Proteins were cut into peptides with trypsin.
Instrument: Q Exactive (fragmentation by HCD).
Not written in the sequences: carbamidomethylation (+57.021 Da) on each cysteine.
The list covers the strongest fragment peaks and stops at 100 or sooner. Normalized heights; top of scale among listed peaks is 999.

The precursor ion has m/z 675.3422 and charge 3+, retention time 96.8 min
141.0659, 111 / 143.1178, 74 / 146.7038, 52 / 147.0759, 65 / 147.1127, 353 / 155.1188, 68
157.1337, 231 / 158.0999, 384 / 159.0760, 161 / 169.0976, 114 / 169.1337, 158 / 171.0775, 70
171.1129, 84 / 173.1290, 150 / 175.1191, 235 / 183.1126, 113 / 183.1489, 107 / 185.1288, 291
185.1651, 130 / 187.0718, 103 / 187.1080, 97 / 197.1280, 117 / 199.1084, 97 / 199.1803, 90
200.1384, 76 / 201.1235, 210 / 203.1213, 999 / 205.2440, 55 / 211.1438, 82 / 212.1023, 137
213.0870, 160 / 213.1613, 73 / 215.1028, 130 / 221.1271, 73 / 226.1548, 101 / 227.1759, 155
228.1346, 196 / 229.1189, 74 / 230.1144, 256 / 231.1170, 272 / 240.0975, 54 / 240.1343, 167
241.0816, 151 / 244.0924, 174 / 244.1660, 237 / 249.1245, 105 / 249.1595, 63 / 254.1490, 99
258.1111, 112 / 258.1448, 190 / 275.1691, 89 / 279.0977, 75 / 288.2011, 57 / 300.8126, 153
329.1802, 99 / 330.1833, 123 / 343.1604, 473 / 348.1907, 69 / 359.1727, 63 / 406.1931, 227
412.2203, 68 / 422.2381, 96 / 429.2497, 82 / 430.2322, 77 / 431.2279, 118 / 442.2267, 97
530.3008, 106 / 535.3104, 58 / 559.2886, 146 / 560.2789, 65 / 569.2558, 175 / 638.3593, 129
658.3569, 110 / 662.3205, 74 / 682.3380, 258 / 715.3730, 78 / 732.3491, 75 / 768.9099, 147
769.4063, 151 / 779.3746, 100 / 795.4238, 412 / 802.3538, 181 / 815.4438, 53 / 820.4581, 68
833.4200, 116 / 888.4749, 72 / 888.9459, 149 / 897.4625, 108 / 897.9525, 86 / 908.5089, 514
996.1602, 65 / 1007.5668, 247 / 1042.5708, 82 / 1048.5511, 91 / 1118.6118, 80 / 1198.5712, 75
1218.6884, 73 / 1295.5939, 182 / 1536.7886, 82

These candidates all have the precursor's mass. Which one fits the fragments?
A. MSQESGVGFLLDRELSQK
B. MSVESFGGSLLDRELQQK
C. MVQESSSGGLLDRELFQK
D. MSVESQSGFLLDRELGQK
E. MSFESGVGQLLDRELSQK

It is C, MVQESSSGGLLDRELFQK. For the b and y ions, the match counts are 2 for A, 2 for B, 12 for C, 4 for D and 2 for E.

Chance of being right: 99%
Peak identities: {"y(1)": 147.1127, "a(2)": 203.1213, "int(GGL)": 228.1346, "b(2)": 231.1170, "y(2)-NH3": 258.1448, "y(2)": 275.1691, "b(3)": 359.1727, "y(3)": 422.2381, "y(11) 2+": 638.3593, "y(14) 2+": 768.9099, "y(14) 2+ M+1": 769.4063, "y(6)": 820.4581, "y(15) 2+": 833.4200, "y(16)-NH3 2+": 888.9459, "y(16) 2+": 897.4625, "y(10)": 1218.6884, "y(14)": 1536.7886}